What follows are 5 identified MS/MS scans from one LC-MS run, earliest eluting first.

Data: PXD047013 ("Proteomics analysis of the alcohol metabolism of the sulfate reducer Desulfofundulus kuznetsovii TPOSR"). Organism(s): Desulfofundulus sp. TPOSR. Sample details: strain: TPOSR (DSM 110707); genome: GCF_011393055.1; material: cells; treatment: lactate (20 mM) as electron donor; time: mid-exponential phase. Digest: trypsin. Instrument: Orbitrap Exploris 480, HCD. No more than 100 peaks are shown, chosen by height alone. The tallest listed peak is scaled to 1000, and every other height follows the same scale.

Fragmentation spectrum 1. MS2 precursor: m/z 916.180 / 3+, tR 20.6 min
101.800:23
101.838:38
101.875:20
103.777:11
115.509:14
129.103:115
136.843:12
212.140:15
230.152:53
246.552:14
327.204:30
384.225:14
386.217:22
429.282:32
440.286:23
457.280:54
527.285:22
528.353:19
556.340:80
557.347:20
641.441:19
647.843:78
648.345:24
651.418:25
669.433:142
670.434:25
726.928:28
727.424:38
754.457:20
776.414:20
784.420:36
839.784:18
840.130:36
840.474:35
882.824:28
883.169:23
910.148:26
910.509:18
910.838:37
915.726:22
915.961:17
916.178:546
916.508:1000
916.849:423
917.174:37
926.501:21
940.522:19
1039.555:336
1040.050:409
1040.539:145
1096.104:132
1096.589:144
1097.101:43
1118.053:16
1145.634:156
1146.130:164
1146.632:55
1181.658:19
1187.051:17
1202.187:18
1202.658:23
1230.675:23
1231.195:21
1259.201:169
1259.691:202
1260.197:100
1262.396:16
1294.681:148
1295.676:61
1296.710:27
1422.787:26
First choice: TKGGIVLPETAKEKPQEGEVVAVGPGR, probability 99%
Peak labels: precursor^3 iso1 916.51 | precursor^3 916.18 | precursor^3 iso2 916.85 | y20^2 iso1 1040.05 | y20^2 1039.56 | y25^2 1259.20 | y22^2 iso1 1146.13 | y22^2 1145.63 | y13 1294.68 | b7 669.43 | b21^2 1096.10 | b6 556.34 | y13^2 647.84 | y13 iso1 1295.68 | y22^2 iso2 1146.63 | b5 457.28 | b2 230.15 | b14^2 iso1 727.42 | precursor-NH3^3 iso1 910.84 | a5 429.28 | internal GGIV 327.20 | b14^2 726.93 | y14 1422.79 | b7-H2O 651.42 | b7 iso1 670.43 | y13^2 iso1 648.35 | y24^2 1230.68 | y4 386.22 | internal PETAK 527.29 | y18^2 926.50 | y15^2 776.41 | b6 iso1 557.35 | y8 754.46 | a7 641.44 | y10 940.52 | a6 528.35 | precursor-NH3^3 910.51 | y23^2 1202.19 | b2-H2O 212.14

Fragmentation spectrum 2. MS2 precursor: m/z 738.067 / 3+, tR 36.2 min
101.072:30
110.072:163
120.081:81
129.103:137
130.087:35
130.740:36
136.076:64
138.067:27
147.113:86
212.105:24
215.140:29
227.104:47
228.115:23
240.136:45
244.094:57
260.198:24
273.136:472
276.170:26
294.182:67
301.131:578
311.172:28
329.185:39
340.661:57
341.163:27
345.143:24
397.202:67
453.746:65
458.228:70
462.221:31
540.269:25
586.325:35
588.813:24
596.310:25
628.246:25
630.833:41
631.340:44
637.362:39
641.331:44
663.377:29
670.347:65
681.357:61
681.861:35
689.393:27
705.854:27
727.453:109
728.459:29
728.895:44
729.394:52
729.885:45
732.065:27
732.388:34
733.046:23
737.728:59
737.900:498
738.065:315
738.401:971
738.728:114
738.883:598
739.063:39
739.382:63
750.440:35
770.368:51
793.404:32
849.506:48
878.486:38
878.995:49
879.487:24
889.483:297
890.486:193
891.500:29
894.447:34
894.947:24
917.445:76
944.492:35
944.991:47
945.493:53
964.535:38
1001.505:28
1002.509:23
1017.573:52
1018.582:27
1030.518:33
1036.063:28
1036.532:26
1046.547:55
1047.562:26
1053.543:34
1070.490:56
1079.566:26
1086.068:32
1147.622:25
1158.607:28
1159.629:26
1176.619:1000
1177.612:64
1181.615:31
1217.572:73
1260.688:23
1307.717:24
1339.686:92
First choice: RAEEHGIIFLDEIDKIASR, probability 90%
Peak labels: precursor^3 738.07 | imm(H) 110.07 | imm(F) 120.08 | b7^2 397.20 | b8^2 453.75 | b6^2 340.66 | y9 1046.55 | b11^2 641.33 | b9 1053.54 | precursor-NH3^3 732.39 | precursor-H2O^3 732.07 | y6 689.39 | b6^2 iso1 341.16 | b12^2 705.85 | y10 1159.63
Apparently also in the isolation window: HYPDDVLTEFIK, charge 2, m/z 738.87; its peaks: y1 147.11 | y2 260.20 | b2 301.13 | y6 750.44 | y7 849.51 | y8 964.54 | y9 1079.57 | y10 1176.62

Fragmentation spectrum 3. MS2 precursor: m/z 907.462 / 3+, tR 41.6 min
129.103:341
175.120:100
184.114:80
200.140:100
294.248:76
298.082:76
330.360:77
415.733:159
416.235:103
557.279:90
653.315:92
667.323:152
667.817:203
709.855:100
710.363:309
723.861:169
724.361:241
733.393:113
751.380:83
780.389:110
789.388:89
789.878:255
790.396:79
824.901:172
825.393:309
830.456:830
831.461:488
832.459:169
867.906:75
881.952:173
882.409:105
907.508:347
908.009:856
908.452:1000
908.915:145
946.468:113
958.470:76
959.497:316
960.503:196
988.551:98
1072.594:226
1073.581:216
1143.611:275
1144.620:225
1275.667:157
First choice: AKGGTEVHFGEYGLMALEPAWITSR, probability 90%
Peak labels: y7 830.46 | y7 iso1 831.46 | y8 959.50 | y10 1143.61 | b14^2 iso1 724.36 | y9 1072.59 | y10 iso1 1144.62 | y8 iso1 960.50 | b16^2 824.90 | y7 iso2 832.46 | b14^2 723.86 | y7^2 415.73 | b13^2 667.32 | y6 733.39 | b8 780.39 | y7^2 iso1 416.24 | b2 200.14 | y1 175.12 | b11^2 557.28 | b15^2 789.39

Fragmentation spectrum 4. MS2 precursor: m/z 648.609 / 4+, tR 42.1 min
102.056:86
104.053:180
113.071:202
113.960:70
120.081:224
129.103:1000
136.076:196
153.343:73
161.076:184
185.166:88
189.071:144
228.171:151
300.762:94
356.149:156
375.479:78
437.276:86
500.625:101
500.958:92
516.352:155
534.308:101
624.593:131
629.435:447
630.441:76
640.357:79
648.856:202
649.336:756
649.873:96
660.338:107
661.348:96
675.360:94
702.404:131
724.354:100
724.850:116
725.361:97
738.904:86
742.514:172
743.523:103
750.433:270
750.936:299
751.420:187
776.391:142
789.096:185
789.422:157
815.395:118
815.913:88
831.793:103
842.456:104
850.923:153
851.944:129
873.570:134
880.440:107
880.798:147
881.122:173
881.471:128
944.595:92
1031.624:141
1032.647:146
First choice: VKIDDKEYTPEEISAMILQKLK, probability 90%
Peak labels: y1-H2O 129.10 | y5 629.44 | y13^2 iso1 750.94 | y13^2 750.43 | imm(Y) 136.08 | imm(M) 104.05 | y6 742.51 | internal PEE 356.15 | y4 516.35 | b15-H2O^2 850.92 | b2 228.17 | y9 1031.62 | y7 873.57 | b14-H2O^2 815.40 | b12^2 iso1 724.85 | y6 iso1 743.52 | y13^3 500.63 | y14^3 534.31 | b12^2 724.35 | y13^3 iso1 500.96 | y8 944.60 | b14-NH3^2 815.91 | y7^2 437.28 | imm(E) 102.06 | y5 iso1 630.44

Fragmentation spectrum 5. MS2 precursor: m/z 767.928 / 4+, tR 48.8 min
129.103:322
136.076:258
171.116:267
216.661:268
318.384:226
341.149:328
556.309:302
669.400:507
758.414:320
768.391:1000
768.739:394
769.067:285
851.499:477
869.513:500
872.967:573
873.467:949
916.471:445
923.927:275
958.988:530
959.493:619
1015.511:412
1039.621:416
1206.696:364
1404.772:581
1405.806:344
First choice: KAAGIDIISLGIGDPDQPTPDHIIEELIK, probability 90%
Peak labels: y15^2 iso1 873.47 | y17^2 iso1 959.49 | y12 1404.77 | y15^2 872.97 | y17^2 958.99 | b7 669.40 | b9 869.51 | b9-H2O 851.50 | b11 1039.62 | y18^2 1015.51 | y10 1206.70 | internal PDQ 341.15 | y1-H2O 129.10 | y13-NH3^2 758.41 | b6 556.31 | internal GI 171.12